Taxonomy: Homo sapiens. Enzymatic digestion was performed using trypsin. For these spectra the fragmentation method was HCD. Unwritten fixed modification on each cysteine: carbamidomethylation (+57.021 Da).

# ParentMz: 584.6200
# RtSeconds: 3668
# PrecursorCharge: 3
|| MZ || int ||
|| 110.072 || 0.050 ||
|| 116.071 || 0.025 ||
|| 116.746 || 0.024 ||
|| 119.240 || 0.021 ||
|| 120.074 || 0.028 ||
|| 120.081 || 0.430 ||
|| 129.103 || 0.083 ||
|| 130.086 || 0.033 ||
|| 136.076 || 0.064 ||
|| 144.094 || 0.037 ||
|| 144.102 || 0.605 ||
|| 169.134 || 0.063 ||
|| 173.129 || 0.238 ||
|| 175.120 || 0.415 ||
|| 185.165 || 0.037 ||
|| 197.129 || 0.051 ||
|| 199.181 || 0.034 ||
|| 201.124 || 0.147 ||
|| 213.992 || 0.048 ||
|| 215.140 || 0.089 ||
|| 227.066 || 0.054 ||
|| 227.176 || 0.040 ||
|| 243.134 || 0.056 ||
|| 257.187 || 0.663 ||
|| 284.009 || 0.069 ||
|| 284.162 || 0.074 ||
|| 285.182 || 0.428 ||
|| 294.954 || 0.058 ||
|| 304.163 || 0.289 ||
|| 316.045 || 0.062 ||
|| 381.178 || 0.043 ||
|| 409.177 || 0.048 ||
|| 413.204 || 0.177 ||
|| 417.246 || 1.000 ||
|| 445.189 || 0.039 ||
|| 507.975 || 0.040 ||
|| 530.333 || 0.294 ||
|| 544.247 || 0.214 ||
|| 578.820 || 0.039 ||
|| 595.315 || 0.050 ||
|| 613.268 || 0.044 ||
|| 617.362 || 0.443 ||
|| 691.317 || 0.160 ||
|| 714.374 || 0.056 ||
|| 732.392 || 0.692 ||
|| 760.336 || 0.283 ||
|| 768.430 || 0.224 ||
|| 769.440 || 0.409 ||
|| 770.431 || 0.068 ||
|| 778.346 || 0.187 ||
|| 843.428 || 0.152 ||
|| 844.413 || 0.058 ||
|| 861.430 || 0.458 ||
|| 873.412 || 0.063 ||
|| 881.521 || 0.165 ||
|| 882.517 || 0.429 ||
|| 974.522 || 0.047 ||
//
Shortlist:
1. PVSEMFSLEDSIIER: 0.90
Mods: none
Theoretical neutral mass: 1750.8448 Da
Protein: Tyrosine-protein phosphatase non-receptor type 14 (PTPN14, Q15678)
Taxon: Homo sapiens
Neutral mass: 1750.838 Da
Residues whose order the peaks leave open: P1-V2
Labelled peaks: 120.081 immonium F | 169.134 a2 | 173.129 internal-SL-CO | 175.120 y1 | 197.129 b2 | 199.181 internal-II-CO | 201.124 internal-SL | 215.140 internal-LE-CO | 227.176 internal-II | 243.134 internal-LE | 284.162 b3 | 304.163 y2 | 413.204 b4 | 417.246 y3 | 530.333 y4 | 544.247 b5 | 617.362 y5 | 691.317 b6 | 714.374 y6-H2O | 732.392 y6 | 760.336 b7-H2O | 778.346 b7 | 843.428 y7-H2O | 844.413 y7-NH3 | 861.430 y7 | 873.412 b8-H2O | 974.522 y8